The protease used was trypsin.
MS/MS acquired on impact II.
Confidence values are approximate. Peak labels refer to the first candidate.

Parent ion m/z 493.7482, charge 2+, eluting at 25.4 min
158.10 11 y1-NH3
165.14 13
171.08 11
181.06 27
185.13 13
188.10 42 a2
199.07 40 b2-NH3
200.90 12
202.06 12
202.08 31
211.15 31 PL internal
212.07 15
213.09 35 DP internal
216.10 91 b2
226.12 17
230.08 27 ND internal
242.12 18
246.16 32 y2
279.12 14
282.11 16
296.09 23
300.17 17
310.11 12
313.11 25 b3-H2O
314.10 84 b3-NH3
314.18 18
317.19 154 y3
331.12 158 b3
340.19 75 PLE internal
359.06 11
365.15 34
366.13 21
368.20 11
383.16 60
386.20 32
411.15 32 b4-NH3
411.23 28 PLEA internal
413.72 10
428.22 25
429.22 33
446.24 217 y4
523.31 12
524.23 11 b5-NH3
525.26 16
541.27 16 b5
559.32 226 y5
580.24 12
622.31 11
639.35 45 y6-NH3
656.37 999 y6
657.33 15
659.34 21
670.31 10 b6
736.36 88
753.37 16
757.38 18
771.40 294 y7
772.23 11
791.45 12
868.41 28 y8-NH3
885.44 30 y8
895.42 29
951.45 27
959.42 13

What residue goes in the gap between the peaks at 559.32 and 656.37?
Observed 97.05, residue mass 97.05, matched to proline (P).

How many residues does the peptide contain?
A total of 9 residues.

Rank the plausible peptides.
TNDPLEAAR
Assignment confidence: 0.99